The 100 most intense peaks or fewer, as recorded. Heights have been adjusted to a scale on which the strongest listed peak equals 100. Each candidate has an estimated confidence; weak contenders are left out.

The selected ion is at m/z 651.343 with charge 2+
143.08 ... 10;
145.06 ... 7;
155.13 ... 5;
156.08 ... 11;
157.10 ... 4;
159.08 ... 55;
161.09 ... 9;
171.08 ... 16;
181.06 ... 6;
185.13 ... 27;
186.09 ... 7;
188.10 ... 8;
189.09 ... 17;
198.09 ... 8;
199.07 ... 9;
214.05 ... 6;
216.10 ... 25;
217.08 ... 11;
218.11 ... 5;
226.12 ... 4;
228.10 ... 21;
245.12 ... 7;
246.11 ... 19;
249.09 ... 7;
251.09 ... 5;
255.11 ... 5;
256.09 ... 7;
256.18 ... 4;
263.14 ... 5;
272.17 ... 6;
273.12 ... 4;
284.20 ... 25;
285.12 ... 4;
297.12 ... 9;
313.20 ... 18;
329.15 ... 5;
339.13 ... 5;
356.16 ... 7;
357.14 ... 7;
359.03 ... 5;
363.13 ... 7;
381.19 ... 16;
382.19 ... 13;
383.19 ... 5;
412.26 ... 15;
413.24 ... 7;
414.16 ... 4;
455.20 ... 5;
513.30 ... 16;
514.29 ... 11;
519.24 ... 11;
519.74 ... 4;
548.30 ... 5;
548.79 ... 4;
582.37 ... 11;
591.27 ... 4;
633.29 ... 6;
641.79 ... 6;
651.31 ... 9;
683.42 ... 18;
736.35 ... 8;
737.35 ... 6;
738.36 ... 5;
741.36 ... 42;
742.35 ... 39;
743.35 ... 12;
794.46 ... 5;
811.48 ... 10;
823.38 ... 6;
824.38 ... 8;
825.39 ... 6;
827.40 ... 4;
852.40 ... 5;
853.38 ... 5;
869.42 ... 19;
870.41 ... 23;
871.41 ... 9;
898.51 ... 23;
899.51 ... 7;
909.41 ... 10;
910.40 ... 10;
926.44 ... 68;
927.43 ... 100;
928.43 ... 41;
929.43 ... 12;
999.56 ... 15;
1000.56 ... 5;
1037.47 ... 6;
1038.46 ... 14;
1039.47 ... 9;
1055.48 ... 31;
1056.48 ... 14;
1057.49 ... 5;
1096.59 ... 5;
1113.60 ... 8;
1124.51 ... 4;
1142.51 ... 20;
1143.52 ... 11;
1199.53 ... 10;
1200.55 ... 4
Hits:
1. STNTSQTGLVGTK(+8.01), probability 99%
Chemical formula: C46[13C]6H92N14[15N]2O22; Calculated mass: 1300.6714 Da; Share of listed intensity explained: 16%; Bonds covered: 10 of 12; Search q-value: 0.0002; Protein: Sperm-associated antigen 5 (SPAG5, Q96R06)
Ions assigned: 155.13 [y1] | 161.09 [a2] | 171.08 [b2-H2O] | 189.09 [b2] | 256.18 [y2] | 285.12 [b3-H2O] | 313.20 [y3] | 412.26 [y4] | 548.30 [y11-H2O++] | 548.79 [y11-NH3++] | 582.37 [y6] | 683.42 [y7] | 794.46 [y8-NH3] | 811.48 [y8] | 898.51 [y9] | 899.51 [y9 iso1] | 999.56 [y10] | 1000.56 [y10 iso1] | 1113.60 [y11]

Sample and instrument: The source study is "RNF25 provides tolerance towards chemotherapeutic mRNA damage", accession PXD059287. Sample origin: Homo sapiens. The protease used was trypsin. Setup: Q Exactive Plus, HCD.